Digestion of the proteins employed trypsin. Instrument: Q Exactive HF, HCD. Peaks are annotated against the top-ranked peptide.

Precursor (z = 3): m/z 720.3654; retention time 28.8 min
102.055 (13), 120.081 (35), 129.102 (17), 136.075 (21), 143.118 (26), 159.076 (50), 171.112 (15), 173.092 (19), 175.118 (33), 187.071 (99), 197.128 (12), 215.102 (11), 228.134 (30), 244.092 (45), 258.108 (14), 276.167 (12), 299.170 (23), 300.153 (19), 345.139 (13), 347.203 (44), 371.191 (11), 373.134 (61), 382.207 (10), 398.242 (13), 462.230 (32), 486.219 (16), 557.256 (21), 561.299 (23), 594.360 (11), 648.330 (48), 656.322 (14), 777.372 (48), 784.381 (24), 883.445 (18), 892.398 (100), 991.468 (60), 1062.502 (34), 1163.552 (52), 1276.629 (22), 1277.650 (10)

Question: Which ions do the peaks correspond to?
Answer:
  175.118 y1 +R
  276.167 y2 +T
  347.203 y3 +A
  462.230 y4 +D
  561.299 y5 +V
  648.330 y6 +S
  777.372 y7 +E
  892.398 y8 +D
  991.468 y9 +V
  1062.502 y10 +A
  1163.552 y11 +T
  1276.629 y12 +I
  187.071 b2 +DA
  244.092 b3 +G
  373.134 b4 +E
  486.219 b5 +I
  557.256 b6 +A
  656.322 b7 +V
  784.381 b9 +GA
  883.445 b10 +V
  159.076 a2
  345.139 a4
  143.118 int(AV-CO)
  171.112 int(AV)
  173.092 int(TA)
  215.102 int(VD)
  228.134 int(AVG)
  258.108 int(AGE)
  299.170 int(AVGA)
  300.153 int(GEI)
  371.191 int(AGEI)
  102.055 immonium E

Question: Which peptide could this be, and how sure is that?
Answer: DAGEIAVGAVITAVDESVDATR
Assignment confidence: 0.99

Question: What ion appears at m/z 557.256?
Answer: The peak at m/z 557.256 belongs to b6, i.e. the first 6 residues (DAGEIA), charge 1+.

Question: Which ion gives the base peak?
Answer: For m/z 892.398, the assignment is y8: the last 8 residues (DESVDATR), charge 1+.